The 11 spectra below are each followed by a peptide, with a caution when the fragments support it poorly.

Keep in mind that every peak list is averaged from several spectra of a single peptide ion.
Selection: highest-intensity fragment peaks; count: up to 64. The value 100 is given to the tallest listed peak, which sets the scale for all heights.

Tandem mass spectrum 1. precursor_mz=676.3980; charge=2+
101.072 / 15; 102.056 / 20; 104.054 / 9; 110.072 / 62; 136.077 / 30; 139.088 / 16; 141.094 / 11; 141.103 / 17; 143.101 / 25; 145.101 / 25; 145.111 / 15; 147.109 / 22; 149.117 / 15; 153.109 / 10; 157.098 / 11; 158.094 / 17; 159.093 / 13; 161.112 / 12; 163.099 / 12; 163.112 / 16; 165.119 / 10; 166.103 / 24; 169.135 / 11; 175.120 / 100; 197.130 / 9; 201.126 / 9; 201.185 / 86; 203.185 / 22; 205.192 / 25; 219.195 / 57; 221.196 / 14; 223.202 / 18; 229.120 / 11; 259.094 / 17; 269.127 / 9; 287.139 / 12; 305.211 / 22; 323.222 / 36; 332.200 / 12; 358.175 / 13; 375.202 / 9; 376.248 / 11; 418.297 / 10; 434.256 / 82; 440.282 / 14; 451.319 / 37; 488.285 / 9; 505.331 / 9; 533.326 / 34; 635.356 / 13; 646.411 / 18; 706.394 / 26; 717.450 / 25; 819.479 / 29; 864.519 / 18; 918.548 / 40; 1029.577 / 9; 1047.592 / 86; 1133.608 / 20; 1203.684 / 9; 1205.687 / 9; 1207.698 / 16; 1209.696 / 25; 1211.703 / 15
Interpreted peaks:
102.056 → Imm-E
158.094 → y1-NH3
175.120 → y1
287.139 → y2-NH3
305.211 → whole tag
332.200 → IAF internal
358.175 → y3-NH3
375.202 → y3
434.256 → b1
488.285 → y4
505.331 → a2
533.326 → b2
635.356 → y5
646.411 → b3
706.394 → y6
717.450 → b4
819.479 → y7
864.519 → b5
918.548 → y8
Putative peptide: [+304.2054]-EVIAFLAER
Confidence: 0.99
Close rivals: none
Calculated monoisotopic mass: 1350.7814 Da | Matched intensity: 35% | Source protein: RNA chaperone ProQ (proQ, P45577) | Order not fixed by the main ion series: A7-E8

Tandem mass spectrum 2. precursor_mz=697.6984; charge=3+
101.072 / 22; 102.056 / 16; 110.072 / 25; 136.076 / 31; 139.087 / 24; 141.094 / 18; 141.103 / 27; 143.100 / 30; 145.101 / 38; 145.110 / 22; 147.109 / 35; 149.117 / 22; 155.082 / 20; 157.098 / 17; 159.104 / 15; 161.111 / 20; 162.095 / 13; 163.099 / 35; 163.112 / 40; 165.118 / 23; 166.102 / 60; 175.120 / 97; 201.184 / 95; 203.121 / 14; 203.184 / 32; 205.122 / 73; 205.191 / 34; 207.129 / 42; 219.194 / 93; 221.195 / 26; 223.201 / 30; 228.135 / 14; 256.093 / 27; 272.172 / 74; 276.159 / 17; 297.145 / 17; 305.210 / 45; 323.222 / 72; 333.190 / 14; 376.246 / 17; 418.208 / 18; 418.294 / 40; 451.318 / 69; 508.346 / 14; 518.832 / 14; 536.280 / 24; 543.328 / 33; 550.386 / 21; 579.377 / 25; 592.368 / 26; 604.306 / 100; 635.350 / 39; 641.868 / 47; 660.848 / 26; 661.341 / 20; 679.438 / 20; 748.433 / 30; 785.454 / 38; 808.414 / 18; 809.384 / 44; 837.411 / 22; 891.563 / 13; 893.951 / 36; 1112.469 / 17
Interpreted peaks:
101.072 → Imm-Q
102.056 → Imm-E
175.120 → y1
272.172 → y5^2
305.210 → whole tag
333.190 → y3
376.246 → b1
536.280 → b2
543.328 → y5
635.350 → b3
748.433 → b4
Putative peptide: [+304.2054]-AC[+57.0215]VLLN[+0.9840]NNSEQPIGTR
Confidence: 0.45
Close rivals: [+304.2054]-AC[+57.0215]VLLNN[+0.9840]NSEQPIGTR (0.40); [+304.2054]-AC[+57.0215]VLLNNN[+0.9840]SEQPIGTR (0.15)
Source protein: Large ribosomal subunit protein uL14 (rplN, P0ADY3)

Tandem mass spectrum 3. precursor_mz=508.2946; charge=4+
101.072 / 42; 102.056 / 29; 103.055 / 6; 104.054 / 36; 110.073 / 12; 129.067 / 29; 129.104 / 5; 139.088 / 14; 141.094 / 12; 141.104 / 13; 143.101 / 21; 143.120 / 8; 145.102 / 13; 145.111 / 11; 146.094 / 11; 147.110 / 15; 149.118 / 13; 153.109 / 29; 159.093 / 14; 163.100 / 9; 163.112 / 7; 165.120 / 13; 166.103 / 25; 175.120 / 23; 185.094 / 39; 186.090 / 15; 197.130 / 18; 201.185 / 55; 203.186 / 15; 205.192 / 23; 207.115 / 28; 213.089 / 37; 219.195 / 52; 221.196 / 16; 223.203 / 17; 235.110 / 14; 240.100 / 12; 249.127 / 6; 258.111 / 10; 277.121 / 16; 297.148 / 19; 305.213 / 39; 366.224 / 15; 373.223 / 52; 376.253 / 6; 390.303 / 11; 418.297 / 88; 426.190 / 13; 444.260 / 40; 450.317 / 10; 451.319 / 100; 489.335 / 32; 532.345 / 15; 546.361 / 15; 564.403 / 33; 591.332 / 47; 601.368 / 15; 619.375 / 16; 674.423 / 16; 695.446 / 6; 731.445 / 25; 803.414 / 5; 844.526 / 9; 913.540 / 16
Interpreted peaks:
101.072 → Imm-Q
102.056 → Imm-E
104.054 → Imm-M
305.213 → whole tag
390.303 → a1
418.297 → b1
451.319 → y1
489.335 → b2
546.361 → b3
564.403 → y2
674.423 → b4
695.446 → y3
731.445 → b5
844.526 → b6
913.540 → b7-H2O
Putative peptide: [+304.2054]-IAGQGLSFEQMLK[+304.2054]
Confidence: 0.99
Close rivals: none
Calculated monoisotopic mass: 2029.1492 Da | Matched intensity: 35% | Source protein: Metalloprotease PmbA (pmbA, P0AFK0) | Order not fixed by the main ion series: S7-Q10

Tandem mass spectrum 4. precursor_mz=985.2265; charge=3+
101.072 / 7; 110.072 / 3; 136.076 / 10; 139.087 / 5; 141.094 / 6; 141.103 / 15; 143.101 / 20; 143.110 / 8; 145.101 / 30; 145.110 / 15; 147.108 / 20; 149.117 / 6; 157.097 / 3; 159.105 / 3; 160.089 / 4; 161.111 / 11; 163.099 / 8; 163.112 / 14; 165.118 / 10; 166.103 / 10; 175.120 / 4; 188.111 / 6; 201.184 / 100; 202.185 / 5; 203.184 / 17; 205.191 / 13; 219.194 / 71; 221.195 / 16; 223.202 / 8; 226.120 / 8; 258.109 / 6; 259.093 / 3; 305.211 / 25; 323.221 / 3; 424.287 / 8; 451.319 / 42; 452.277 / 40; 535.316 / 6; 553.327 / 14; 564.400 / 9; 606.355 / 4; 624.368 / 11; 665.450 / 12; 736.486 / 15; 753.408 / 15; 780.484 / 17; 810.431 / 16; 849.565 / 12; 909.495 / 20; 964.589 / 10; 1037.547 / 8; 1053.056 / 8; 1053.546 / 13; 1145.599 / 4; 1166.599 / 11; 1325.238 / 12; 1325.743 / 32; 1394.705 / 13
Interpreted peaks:
101.072 → Imm-Q
136.076 → Imm-Y
258.109 → AEG internal
305.211 → whole tag
424.287 → a1
451.319 → y1
452.277 → b1
535.316 → b2-H2O
553.327 → b2
564.400 → y2
606.355 → b3-H2O
624.368 → b3
665.450 → y3
736.486 → y4
753.408 → b4
780.484 → y8^2
810.431 → b5
849.565 → y5
909.495 → b6
964.589 → y6
1037.547 → b7
1053.056 → b13^2
1053.546 → b13^2 isotope
1166.599 → b8
1394.705 → b10
Putative peptide: [+304.2054]-FTAEGVQEIDYK[+304.2054]DIATLK[+304.2054]
Confidence: 0.99
Close rivals: none
Calculated monoisotopic mass: 2952.6576 Da | Matched intensity: 41% | Source protein: Small ribosomal subunit protein bS18 (rpsR, P0A7T7) | Order not fixed by the main ion series: I9-D10, Y11-K12

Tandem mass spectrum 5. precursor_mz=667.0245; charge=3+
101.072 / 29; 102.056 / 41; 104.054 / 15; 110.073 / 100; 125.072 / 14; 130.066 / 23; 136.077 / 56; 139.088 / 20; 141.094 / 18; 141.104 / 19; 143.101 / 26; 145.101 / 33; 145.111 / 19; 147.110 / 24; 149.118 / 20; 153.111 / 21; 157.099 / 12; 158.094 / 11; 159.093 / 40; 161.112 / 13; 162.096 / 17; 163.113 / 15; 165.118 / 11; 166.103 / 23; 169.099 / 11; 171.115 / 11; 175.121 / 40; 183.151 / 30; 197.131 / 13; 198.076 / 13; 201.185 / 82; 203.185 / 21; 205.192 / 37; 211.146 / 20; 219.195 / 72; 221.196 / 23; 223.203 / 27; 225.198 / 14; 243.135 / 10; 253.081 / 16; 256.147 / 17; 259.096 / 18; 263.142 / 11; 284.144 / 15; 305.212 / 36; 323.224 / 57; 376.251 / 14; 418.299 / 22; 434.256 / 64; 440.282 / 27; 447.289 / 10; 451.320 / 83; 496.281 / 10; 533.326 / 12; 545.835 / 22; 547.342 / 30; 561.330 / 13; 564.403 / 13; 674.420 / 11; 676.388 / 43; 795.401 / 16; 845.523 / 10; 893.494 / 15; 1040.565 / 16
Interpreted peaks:
102.056 → Imm-E
136.077 → Imm-Y
158.094 → y1-NH3
159.093 → Imm-W
175.121 → y1
305.212 → whole tag
434.256 → b1
547.342 → b2
676.388 → b3
893.494 → y7
1040.565 → y8
Putative peptide: [+304.2054]-EIEPWFNNTYILR
Confidence: 0.99
Close rivals: none
Calculated monoisotopic mass: 1998.0518 Da | Matched intensity: 24% | Source protein: Transcriptional regulatory protein YpdB (ypdB, P0AE39) | Order not fixed by the main ion series: P4-W5, N7-L12

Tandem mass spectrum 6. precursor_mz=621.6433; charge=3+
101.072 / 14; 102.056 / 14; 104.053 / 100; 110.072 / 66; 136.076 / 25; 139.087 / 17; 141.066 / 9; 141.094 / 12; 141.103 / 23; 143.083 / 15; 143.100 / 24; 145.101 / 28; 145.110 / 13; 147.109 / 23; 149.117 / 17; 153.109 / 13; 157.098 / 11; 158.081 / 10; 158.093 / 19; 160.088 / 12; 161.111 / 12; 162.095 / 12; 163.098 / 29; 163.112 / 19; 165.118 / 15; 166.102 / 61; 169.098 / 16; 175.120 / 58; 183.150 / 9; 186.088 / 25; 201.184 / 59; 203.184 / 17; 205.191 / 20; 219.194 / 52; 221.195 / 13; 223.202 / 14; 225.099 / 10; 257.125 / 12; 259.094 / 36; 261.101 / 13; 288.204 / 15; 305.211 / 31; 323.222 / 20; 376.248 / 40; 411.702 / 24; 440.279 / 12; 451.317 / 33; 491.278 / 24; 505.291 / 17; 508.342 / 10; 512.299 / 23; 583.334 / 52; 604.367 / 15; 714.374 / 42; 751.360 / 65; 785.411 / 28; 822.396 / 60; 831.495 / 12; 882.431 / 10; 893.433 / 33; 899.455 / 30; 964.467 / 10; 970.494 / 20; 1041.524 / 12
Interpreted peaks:
102.056 → Imm-E
104.053 → Imm-M
110.072 → Imm-H
143.083 → AA internal
158.093 → y1-NH3
175.120 → y1
186.088 → AN internal
225.099 → SH internal
257.125 → AAN internal
288.204 → y2
305.211 → whole tag
376.248 → b1
505.291 → b2
512.299 → y4
583.334 → y5
714.374 → y6
751.360 → b4
785.411 → y7
822.396 → b5
882.431 → y8-NH3
893.433 → b6
899.455 → y8
964.467 → b7
970.494 → y9
1041.524 → y10
Putative peptide: [+304.2054]-AEDMAAANAMASHLR
Confidence: 0.99
Close rivals: none
Calculated monoisotopic mass: 1861.9082 Da | Matched intensity: 50% | Source protein: Cysteine--tRNA ligase (cysS, P21888) | Order not fixed by the main ion series: D3-M4, S12-H13

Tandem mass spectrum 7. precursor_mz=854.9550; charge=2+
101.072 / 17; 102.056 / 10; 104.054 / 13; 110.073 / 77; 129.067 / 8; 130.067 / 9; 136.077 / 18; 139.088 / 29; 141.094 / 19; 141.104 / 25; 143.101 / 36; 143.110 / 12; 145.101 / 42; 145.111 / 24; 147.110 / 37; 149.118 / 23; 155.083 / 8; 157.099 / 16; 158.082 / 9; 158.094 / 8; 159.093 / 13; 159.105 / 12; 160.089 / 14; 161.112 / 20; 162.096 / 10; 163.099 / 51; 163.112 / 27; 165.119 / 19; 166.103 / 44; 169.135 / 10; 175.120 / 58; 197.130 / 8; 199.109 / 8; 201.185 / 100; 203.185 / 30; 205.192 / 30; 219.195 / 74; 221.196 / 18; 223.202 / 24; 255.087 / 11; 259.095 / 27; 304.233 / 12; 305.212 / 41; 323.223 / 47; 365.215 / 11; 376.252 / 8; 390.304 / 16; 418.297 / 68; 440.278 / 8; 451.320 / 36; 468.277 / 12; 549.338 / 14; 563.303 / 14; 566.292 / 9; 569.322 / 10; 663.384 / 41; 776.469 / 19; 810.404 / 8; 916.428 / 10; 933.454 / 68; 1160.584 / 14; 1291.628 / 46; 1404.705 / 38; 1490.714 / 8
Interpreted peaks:
102.056 → Imm-E
104.054 → Imm-M
158.094 → y1-NH3
175.120 → y1
305.212 → whole tag
390.304 → a1
418.297 → b1
549.338 → b2
563.303 → y5
663.384 → b3
776.469 → b4
916.428 → y9-NH3
933.454 → y9
1160.584 → y11
1291.628 → y12
Putative peptide: [+304.2054]-IMNIPGSEVTGMR
Confidence: 0.99
Close rivals: none
Calculated monoisotopic mass: 1707.8955 Da | Matched intensity: 27% | Source protein: Respiratory nitrate reductase 2 alpha chain (narZ, P19319) | Order not fixed by the main ion series: P5-E8, V9-M12

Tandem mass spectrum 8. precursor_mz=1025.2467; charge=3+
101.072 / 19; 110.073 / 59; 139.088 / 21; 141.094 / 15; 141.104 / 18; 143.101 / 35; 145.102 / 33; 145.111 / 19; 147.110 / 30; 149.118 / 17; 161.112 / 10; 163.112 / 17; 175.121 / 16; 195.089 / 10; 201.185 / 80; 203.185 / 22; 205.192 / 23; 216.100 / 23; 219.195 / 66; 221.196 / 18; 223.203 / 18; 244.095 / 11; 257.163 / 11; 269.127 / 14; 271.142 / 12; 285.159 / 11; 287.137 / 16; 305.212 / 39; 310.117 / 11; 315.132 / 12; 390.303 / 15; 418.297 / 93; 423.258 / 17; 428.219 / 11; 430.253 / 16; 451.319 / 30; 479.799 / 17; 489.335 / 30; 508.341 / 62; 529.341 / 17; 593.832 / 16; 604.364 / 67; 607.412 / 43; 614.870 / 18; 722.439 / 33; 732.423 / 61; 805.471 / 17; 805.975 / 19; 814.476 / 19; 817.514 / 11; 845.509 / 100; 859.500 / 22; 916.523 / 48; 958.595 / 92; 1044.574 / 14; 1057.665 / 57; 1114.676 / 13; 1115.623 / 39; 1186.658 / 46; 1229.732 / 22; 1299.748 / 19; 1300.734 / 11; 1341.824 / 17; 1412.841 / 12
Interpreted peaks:
101.072 → Imm-Q
110.073 → Imm-H
195.089 → GH internal
216.100 → NT internal
244.095 → DQ internal
269.127 → ANT-H2O internal
271.142 → AAQ internal
285.159 → GGGI internal
287.137 → ANT internal
305.212 → whole tag
310.117 → GHD internal
315.132 → ADQ internal
390.303 → a1
418.297 → b1
428.219 → ADQL internal
430.253 → y5^2
451.319 → y1
489.335 → b2
508.341 → y2
593.832 → y9^2
604.364 → b3
607.412 → y3
722.439 → y4
732.423 → b4
817.514 → a5
845.509 → b5
859.500 → y5
916.523 → y6
958.595 → b6
1044.574 → y7
1057.665 → b7
1114.676 → b8
1115.623 → y8
1186.658 → y9
1299.748 → y10
1300.734 → y10 isotope
1341.824 → b11
1412.841 → b12
Putative peptide: [+304.2054]-IADQLIVGGGIANTFIAAQGHDVGK[+304.2054]
Confidence: 0.99
Close rivals: none
Calculated monoisotopic mass: 3072.7181 Da | Matched intensity: 66% | Source protein: Phosphoglycerate kinase (pgk, P0A799) | Order not fixed by the main ion series: G9-I11, N13-F15

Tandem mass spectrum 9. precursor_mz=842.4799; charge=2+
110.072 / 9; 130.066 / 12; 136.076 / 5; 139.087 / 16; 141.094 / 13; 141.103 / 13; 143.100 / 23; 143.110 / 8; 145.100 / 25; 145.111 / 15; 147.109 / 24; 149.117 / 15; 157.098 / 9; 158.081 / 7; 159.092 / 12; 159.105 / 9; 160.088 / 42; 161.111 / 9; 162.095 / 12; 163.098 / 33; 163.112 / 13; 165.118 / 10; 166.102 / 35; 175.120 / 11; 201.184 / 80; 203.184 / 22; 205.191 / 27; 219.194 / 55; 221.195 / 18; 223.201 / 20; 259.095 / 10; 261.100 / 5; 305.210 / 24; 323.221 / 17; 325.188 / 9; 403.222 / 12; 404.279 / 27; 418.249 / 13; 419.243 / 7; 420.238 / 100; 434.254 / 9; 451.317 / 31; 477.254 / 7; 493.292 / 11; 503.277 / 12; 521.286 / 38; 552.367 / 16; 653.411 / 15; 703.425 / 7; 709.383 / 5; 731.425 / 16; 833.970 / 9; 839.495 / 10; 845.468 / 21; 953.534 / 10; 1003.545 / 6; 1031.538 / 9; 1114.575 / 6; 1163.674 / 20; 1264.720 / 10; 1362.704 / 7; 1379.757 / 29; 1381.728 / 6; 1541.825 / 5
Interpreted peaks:
159.092 → Imm-W
305.210 → whole tag
325.188 → PIN internal
420.238 → b1
451.317 → y1
493.292 → a2
503.277 → b2-H2O
521.286 → b2
552.367 → y2
653.411 → y3
703.425 → a4
731.425 → b4
833.970 → prec-NH3^2
839.495 → y4
845.468 → b5
953.534 → y5
1003.545 → a6
1031.538 → b6
1114.575 → b7-H2O
1163.674 → y7
1264.720 → y8
Putative peptide: [+304.2054]-DTPINWTTK[+304.2054]
Confidence: 0.99
Close rivals: none
Calculated monoisotopic mass: 1682.9453 Da | Matched intensity: 34% | Source protein: Probable L,D-transpeptidase YbiS (ybiS, P0AAX8) | Order not fixed by the main ion series: P3-I4

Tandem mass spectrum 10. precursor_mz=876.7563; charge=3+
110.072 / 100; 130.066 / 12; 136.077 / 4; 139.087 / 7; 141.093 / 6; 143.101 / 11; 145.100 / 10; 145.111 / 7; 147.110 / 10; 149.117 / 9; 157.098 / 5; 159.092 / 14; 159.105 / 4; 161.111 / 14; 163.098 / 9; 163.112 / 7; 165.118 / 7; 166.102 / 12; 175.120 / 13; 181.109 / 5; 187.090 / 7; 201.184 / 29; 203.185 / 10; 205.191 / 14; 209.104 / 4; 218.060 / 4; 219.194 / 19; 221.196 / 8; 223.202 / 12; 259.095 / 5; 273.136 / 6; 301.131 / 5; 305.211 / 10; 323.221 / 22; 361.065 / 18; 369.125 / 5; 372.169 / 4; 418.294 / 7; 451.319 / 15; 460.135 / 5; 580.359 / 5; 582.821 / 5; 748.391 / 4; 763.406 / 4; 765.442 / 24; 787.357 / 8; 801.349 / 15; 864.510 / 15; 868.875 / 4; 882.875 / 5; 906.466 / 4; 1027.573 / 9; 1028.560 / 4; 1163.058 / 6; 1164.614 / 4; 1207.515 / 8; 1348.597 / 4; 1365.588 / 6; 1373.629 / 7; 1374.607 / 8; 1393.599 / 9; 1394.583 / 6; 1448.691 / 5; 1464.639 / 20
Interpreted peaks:
110.072 → Imm-H
136.077 → Imm-Y
159.092 → Imm-W
301.131 → GGW internal
305.211 → whole tag
372.169 → AHY internal
451.319 → y1
580.359 → y2
582.821 → y7^2
765.442 → y4
801.349 → b13^2
864.510 → y5
882.875 → b14^2
1027.573 → y6
1028.560 → y6 isotope
1207.515 → b10
1365.588 → a11
1393.599 → b11
1394.583 → b11 isotope
1464.639 → b12
Putative peptide: [+304.2054]-C[+39.9949]GC[+57.0215]VGQSGGGWAHYVGQEK[+304.2054]
Confidence: 0.90
Close rivals: none
Calculated monoisotopic mass: 2627.2471 Da | Matched intensity: 43% | Order not fixed by the main ion series: C1-G10, G16-Q17

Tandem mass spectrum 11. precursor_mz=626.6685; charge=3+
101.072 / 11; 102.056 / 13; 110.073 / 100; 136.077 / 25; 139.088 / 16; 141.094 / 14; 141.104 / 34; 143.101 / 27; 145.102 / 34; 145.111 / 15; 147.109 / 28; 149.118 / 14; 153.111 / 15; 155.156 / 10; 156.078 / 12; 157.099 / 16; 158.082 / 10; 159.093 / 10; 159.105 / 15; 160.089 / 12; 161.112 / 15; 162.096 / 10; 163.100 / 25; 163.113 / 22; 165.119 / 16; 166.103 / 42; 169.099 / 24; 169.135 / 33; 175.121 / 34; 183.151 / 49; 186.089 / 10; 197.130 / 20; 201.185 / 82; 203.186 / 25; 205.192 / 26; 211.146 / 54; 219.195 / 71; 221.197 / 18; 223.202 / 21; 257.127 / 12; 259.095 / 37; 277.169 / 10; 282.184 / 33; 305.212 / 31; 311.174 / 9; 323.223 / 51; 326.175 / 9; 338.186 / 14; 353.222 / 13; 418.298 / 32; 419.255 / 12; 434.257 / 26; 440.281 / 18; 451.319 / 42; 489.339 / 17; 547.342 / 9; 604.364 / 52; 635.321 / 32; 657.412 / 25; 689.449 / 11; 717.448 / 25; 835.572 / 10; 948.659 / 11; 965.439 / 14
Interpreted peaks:
102.056 → Imm-E
136.077 → Imm-Y
175.121 → y1
305.212 → whole tag
338.186 → y2
434.257 → b1
547.342 → b2
604.364 → b3
635.321 → y5
689.449 → a4
717.448 → b4
965.439 → y8
Putative peptide: [+304.2054]-ELGIPVNSEPAEYR
Confidence: 0.90
Close rivals: none
Calculated monoisotopic mass: 1876.9837 Da | Matched intensity: 18% | Source protein: ATP-dependent RNA helicase HrpA (hrpA, P43329) | Order not fixed by the main ion series: P5-V6, N7-E9, P10-E12

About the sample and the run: The sample originates from Escherichia coli. Fragmentation method: HCD.